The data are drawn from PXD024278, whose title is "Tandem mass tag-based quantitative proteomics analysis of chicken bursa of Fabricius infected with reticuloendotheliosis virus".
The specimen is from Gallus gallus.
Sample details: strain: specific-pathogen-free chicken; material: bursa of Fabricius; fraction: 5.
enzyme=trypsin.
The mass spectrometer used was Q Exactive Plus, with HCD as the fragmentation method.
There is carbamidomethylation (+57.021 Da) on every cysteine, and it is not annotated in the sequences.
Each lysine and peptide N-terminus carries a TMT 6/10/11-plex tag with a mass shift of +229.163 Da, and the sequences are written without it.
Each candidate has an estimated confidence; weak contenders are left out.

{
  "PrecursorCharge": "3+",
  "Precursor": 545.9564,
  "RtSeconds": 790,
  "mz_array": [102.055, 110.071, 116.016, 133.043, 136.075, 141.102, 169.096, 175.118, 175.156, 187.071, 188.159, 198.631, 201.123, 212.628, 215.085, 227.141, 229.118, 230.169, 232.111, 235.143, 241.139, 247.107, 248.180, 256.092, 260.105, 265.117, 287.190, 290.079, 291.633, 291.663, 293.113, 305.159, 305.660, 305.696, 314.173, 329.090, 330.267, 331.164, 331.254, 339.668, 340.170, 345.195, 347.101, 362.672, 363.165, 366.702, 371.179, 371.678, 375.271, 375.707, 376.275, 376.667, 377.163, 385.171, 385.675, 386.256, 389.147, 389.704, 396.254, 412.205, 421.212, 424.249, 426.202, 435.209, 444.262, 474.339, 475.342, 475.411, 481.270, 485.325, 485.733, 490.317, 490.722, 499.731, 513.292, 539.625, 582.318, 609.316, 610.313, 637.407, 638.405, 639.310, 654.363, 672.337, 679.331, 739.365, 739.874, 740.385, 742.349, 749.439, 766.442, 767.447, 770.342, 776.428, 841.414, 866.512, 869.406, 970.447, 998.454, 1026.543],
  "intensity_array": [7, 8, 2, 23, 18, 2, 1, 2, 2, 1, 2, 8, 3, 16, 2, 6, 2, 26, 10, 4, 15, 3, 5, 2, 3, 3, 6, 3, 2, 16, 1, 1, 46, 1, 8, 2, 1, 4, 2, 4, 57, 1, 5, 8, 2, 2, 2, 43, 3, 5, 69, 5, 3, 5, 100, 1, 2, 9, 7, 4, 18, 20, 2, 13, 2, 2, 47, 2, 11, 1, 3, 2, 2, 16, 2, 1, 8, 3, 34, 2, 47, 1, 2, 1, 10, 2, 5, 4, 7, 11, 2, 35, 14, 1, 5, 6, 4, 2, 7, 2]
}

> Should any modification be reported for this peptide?
The answer is no.

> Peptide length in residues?
10 residues long.

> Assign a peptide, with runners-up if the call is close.
GHGECVEYVK (99%)

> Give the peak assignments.
102.06 (immonium E), 110.07 (immonium H), 133.04 (immonium C(cam)), 136.08 (immonium Y), 187.07 (internal GE), 201.12 (internal VE-CO), 212.63 (b(2)^2), 229.12 (internal VE), 230.17 (intact tag), 232.11 (internal CV-CO), 241.14 (b(3)^2), 260.11 (internal CV), 265.12 (internal EY-CO), 287.19 (b(1)), 290.08 (internal EC), 293.11 (internal EY), 305.66 (b(4)^2), 329.09 (internal GEC-H2O), 347.10 (internal GEC), 376.28 (y(1)), 376.67 (b(5)-H2O^2), 385.68 (b(5)^2), 389.15 (internal ECV), 396.25 (a(2)), 424.25 (b(2)), 426.20 (b(6)-H2O^2), 435.21 (b(6)^2), 475.34 (y(2)), 481.27 (b(3)), 490.72 (b(7)-H2O^2), 499.73 (b(7)^2), 582.32 (a(4)), 610.31 (b(4)), 638.41 (y(3)), 742.35 (a(5)), 749.44 (y(4)-H2O), 767.45 (y(4)), 770.34 (b(5)), 841.41 (a(6)), 866.51 (y(5)), 869.41 (b(6)), 998.45 (b(7)), 1026.54 (y(6))